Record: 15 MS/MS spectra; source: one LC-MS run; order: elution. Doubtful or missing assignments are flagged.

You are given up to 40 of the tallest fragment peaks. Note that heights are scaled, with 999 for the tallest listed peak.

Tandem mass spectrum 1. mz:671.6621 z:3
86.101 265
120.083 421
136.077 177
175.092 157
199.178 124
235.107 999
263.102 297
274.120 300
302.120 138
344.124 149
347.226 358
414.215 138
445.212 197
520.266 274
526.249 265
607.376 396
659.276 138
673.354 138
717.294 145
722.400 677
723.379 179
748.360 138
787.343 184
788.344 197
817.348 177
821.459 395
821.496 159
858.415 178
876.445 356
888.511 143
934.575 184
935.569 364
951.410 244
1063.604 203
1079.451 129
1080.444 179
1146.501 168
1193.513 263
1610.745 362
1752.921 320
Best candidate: DFTTH[Carbamidomethyl]QYELVDFLSLK [65%]
Peak assignments:
ion	m/z
y3	347.226
y5	607.376
y6	722.400
y8	934.575
y9	1063.604
b2	263.102
b5	659.276
b6	787.343
b8	1079.451
a2	235.107
immonium F	120.083
immonium Y	136.077

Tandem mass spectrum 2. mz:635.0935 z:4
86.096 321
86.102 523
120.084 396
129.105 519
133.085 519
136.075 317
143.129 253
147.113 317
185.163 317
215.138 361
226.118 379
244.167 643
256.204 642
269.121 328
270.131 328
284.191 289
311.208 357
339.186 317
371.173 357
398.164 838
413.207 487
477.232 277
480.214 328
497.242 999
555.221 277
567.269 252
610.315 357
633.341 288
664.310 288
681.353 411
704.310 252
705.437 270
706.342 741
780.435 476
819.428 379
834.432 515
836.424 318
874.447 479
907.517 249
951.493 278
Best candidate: [Carbamidomethyl]-LLPGNEVIGPAIVESDATTFVIPK [35%]
Peak assignments:
ion	m/z
y1	147.113
y2	244.167
b2	284.191
b6	681.353
b7	780.435
a2	256.204
immonium L/I	86.096

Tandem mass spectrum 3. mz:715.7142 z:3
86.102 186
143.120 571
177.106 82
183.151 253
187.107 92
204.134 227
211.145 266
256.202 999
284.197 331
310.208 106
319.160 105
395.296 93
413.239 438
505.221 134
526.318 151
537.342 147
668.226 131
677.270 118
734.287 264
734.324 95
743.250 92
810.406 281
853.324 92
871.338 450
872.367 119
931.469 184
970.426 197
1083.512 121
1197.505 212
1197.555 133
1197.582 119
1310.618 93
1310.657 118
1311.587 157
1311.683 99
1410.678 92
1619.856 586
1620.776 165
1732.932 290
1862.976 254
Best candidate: [Carbamidomethyl]-IIELPLVINLVHGGDGEDGK [70%]
Peak assignments:
ion	m/z
y2	204.134
y3	319.160
y5	505.221
y7	677.270
y8	734.287
y9	871.338
y10	970.426
y11	1083.512
y12	1197.555
y13	1310.618
y16	1619.856
y17	1732.932
y18^2	931.469
b2	284.197
b3	413.239
b4	526.318
y2-NH3	187.107
a1	143.120
a2	256.202
int LP	211.145
int PLVIN	537.342

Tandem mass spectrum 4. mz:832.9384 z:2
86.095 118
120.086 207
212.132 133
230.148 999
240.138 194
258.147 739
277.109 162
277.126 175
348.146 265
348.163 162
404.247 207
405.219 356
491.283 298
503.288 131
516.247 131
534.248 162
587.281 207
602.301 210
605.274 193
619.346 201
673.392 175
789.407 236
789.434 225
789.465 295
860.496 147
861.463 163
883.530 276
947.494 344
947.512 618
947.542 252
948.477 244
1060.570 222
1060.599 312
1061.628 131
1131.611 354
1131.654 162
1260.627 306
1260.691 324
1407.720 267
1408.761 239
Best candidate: [Carbamidomethyl]-SLFEALSAGLQSSGLK [65%]
Peak assignments:
ion	m/z
y4	404.247
y5	491.283
y6	619.346
y8	789.434
y9	860.496
y10	947.512
y11	1060.599
y12	1131.654
y13	1260.691
y14	1407.720
b2	258.147
b3	405.219
b4	534.248
b2-H2O	240.138
b4-H2O	516.247
b5-H2O	587.281
a2	230.148
immonium L/I	86.095

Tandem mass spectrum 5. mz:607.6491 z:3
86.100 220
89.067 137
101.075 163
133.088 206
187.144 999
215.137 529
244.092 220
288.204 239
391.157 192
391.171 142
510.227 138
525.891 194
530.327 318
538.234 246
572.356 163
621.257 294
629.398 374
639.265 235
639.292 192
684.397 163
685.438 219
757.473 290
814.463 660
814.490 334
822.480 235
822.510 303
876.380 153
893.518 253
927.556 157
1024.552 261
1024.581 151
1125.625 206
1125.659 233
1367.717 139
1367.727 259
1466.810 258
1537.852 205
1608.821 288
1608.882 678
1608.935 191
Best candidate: [Carbamidomethyl]-ADFFTPASLGQVLEIR [70%]; else AD[Carbamidomethyl]FFTPASLGQVLEIR [5%]
Too few site-determining ions to place the modification firmly.
Peak assignments (best match):
ion	m/z
y2	288.204
y4	530.327
y5	629.398
y7	814.490
y8	927.556
b2	244.092
b3	391.157
b4	538.234
b5	639.265
b5-H2O	621.257
b8-H2O	876.380

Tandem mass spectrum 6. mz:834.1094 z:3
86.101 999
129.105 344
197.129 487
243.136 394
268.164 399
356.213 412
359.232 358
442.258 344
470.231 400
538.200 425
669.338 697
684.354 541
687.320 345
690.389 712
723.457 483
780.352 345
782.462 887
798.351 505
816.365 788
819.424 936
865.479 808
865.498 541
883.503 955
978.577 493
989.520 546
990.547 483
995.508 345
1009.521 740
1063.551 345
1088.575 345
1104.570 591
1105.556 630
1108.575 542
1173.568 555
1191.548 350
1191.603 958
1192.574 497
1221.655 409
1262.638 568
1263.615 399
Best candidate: C[Carbamidomethyl]LKPLGITLLEASN[Deamidated]GLEGLEMLK [90%]
Error: -10.6 ppm; Explained intensity: 39%
Peak assignments:
ion	m/z
y6	690.389
y7	819.424
y9	989.520
y10	1104.570
y11	1191.603
y12	1262.638
b7	782.462
b8	883.503
b8^2	442.258
y11-H2O	1173.568
b8-H2O	865.498
b9-H2O	978.577
int PLG	268.164

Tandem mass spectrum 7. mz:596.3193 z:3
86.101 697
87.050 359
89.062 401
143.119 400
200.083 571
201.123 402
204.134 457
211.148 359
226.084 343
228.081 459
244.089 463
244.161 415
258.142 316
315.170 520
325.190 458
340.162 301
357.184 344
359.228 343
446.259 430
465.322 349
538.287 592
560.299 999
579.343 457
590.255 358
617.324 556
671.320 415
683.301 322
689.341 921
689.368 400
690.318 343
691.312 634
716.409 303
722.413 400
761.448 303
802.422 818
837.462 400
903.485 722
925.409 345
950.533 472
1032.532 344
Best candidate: GINPLFLETLENLEK[Carbamidomethyl] [35%]
Peak assignments:
ion	m/z
y1	204.134
y3	446.259
y4	560.299
y5	689.341
y6	802.422
y7	903.485
y8	1032.532
y2-H2O	315.170
a2	143.119

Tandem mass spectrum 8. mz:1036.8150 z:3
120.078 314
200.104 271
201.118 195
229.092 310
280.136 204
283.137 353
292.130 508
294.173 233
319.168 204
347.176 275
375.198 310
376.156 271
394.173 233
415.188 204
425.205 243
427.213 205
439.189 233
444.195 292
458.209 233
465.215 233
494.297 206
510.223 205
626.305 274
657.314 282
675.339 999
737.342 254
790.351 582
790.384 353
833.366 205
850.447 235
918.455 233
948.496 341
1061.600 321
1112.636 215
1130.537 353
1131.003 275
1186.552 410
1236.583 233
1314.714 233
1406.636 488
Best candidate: GAAFYQVINNFINSYGQDTSKN[Deamidated]GGGNATAK [85%]
Error: -11.3 ppm; Explained intensity: 32%
Peak assignments:
ion	m/z
y8	675.339
y9	790.384
y10	918.455
y15	1406.636
y23^2	1186.552
b3	200.104
b4	347.176
b8	850.447
int GGN	229.092
immonium F	120.078

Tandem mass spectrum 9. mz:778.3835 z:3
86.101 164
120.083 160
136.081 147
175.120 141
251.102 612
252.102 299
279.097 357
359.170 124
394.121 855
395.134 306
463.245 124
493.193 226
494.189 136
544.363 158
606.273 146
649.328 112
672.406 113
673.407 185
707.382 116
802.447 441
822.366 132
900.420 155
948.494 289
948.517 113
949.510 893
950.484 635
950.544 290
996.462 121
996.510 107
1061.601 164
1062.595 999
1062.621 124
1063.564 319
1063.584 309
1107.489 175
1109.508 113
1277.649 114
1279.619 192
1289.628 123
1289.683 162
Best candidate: FFNNITYLIVDGNNMIASTGK at M+1 [20%]; else FFNNITYIIVDGNNMIASTGK at M+1 [20%]
Mass alone cannot separate the I and L versions.
Peak assignments (best match):
ion	m/z
y5	463.245
y7	707.382
y11	1107.489
b7	900.420
immonium F	120.083

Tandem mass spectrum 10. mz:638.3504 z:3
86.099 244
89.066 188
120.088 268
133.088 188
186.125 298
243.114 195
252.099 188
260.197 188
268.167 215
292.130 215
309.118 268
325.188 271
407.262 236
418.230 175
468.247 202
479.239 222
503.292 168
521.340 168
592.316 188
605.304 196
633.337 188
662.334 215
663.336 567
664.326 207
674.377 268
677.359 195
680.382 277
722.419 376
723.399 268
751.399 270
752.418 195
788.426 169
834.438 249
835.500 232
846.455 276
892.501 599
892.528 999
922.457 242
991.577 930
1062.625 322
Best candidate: GNPGGLLNQAVGLSN[Deamidated]LFIK [70%]
Peak assignments:
ion	m/z
y2	260.197
y3	407.262
y6	722.419
y7	835.500
y8	892.501
y9	991.577
y10	1062.625
b10	922.457
b3-NH3	252.099
b4-NH3	309.118
b7-NH3	592.316
int PGGL	325.188
immonium L/I	86.099

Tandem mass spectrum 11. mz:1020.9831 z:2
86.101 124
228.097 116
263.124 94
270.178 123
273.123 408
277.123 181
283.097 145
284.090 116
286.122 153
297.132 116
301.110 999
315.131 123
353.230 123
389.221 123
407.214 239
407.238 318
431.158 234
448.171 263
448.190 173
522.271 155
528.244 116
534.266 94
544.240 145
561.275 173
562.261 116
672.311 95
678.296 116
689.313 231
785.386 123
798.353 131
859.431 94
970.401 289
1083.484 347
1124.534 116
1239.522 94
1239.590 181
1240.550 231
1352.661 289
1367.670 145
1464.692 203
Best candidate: [Carbamidomethyl]-NEFLQLGVLGDFEDPYK [55%]; else NE[Carbamidomethyl]FLQLGVLGDFEDPYK [15%]
Too few site-determining ions to place the modification firmly.
Peak assignments (best match):
ion	m/z
y6	798.353
y8	970.401
y9	1083.484
y11	1239.590
y12	1352.661
b2	301.110
b3	448.190
b4	561.275
b5	689.313
b7	859.431
b2-H2O	283.097
b2-NH3	284.090
b3-NH3	431.158
b4-NH3	544.240
b5-NH3	672.311
b6-NH3	785.386
a2	273.123
int LGV	270.178

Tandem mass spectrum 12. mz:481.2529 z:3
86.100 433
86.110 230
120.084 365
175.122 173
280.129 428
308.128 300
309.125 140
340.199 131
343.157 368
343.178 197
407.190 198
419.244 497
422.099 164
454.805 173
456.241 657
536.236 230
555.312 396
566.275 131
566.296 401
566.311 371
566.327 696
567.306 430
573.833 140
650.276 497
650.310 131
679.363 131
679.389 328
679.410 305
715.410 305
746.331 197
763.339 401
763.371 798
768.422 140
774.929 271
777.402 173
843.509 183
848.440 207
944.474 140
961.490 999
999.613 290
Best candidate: [Carbamidomethyl]-SYVENILFMLR [35%]
Peak assignments:
ion	m/z
y1	175.122
y3	419.244
y4	566.311
y5	679.389
y5^2	340.199
b2	308.128
b3	407.190
b4	536.236
b5	650.276
b6	763.371
b6-NH3	746.331
a2	280.129

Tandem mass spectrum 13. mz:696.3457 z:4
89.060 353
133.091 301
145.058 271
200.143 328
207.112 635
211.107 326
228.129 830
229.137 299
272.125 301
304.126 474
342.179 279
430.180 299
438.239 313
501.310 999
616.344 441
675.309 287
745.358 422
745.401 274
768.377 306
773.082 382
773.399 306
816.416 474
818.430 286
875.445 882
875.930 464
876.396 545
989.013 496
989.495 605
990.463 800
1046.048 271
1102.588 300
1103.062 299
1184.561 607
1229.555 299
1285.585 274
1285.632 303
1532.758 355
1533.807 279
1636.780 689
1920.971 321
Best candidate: GSSSFLNLNILTHLTH[Carbamidomethyl]NMEDVLNR [35%]
Peak assignments:
ion	m/z
y4	501.310
y5	616.344
y6	745.401
y8	990.463
y9	1184.561
y10	1285.585
y12^2	768.377
y13	1636.780
y14^2	875.445
y16^2	989.013
y18^2	1102.588
y19^3	773.082
b2	145.058
b7-H2O	675.309
int NLN	342.179

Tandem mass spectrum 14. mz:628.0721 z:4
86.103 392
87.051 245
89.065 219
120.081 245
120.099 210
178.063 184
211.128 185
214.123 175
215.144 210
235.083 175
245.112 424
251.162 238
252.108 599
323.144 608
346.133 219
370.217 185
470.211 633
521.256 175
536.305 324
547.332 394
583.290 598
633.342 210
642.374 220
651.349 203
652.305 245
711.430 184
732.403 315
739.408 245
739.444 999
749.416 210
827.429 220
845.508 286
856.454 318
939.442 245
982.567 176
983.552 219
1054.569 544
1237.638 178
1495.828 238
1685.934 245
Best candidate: [Carbamidomethyl]-GHAFLSQTDTEVIAHLLEETLK [30%]; else GH[Carbamidomethyl]AFLSQTDTEVIAHLLEETLK [10%]
Too few site-determining ions to place the modification firmly.
Peak assignments (best match):
ion	m/z
y6	732.403
y13	1495.828
y15^2	856.454
b2	252.108
b3	323.144
b4	470.211
b5	583.290
y13-H2O^2	739.408
immonium F	120.081

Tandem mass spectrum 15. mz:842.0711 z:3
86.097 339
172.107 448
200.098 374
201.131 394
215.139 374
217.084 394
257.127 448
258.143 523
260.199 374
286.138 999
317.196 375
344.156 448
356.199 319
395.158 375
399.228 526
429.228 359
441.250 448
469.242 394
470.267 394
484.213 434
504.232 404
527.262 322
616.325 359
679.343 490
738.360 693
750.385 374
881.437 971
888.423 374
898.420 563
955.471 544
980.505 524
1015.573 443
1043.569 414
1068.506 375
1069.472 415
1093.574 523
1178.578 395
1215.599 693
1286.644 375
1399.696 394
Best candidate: [Carbamidomethyl]-AAGSSLSGQAIC[Carbamidomethyl]DGVLVMATHFFK [40%]
Peak assignments:
ion	m/z
y3	441.250
y5	679.343
y6	750.385
y7	881.437
y8	980.505
y9	1093.574
b3	257.127
b4	344.156
y11-H2O^2	616.325
a2	172.107
int LSG	258.143
immonium L/I	86.097

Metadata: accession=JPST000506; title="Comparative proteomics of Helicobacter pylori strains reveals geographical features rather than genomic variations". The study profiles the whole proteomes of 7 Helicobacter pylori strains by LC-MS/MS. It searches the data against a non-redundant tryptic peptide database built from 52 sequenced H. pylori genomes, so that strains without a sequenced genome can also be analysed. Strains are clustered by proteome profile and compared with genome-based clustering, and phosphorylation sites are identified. Protein digestion was performed with trypsin.